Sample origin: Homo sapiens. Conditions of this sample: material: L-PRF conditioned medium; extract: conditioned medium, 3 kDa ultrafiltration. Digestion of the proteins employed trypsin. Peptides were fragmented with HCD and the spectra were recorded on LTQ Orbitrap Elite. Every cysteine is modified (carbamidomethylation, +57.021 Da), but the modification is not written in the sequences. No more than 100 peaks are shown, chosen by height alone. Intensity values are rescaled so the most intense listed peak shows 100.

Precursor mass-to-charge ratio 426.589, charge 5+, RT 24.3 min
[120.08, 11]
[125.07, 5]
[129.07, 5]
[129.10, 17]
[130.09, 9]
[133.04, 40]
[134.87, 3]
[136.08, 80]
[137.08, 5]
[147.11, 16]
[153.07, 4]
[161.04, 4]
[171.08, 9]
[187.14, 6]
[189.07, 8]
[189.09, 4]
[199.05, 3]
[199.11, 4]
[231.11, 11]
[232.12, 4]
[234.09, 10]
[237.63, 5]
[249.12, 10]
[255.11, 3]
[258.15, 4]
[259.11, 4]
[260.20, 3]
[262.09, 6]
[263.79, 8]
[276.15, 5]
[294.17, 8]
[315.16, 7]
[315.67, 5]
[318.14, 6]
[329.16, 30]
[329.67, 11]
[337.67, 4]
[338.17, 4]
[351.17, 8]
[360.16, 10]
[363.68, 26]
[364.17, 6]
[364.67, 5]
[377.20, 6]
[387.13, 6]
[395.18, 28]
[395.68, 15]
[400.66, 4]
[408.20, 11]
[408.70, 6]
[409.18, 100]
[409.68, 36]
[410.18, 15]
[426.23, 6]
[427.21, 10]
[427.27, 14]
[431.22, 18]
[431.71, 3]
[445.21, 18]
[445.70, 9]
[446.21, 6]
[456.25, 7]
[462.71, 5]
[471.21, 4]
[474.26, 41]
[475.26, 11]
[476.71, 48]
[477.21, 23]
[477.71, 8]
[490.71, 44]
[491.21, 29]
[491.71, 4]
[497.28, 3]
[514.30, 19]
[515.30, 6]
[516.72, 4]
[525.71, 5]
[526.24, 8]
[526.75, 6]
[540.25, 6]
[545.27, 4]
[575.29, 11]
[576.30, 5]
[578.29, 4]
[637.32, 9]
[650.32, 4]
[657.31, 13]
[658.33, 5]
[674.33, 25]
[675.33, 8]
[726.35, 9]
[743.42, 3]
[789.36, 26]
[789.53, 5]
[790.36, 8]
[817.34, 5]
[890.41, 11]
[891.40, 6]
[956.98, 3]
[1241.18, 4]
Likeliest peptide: HRHPECYVCTDCGT(-18.01)NLK
How sure: 85%
Theoretical neutral mass: 2127.9037 Da | Explained intensity: 57% | Cleavages seen: 12 of 16 | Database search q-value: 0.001 | Protein's organism: Homo sapiens | Measured neutral mass: 2127.909 Da | Residues whose order the peaks leave open: H1-R2, P4-E5, G13-N15
Marked peaks: 129.10: y1-H2O | 130.09: y1-NH3 | 133.04: immonium C(cam) | 136.08: immonium Y | 137.08: immonium Y M+1 | 147.11: y1 | 234.09: internal CT-CO | 255.11: internal GT(-18.01)N | 260.20: y2 | 262.09: internal CT | 276.15: b2-H2O | 294.17: b2 | 329.16: b5^2 | 329.67: b5^2 M+1 | 337.67: y6^2 | 395.18: y7^2 | 395.68: y7^2 M+1 | 400.66: b6-NH3^2 | 409.18: b6^2 | 409.68: b6^2 M+1 | 410.18: b6^2 M+2 | 431.22: b3 | 490.71: b7^2 | 491.21: b7^2 M+1 | 491.71: b7^2 M+2 | 497.28: y5-NH3 | 514.30: y5 | 515.30: y5 M+1 | 516.72: y9-H2O^2 | 525.71: y9^2 | 540.25: b8^2 | 657.31: b5 | 674.33: y6 | 675.33: y6 M+1 | 789.36: y7 | 790.36: y7 M+1 | 817.34: b6 | 890.41: y8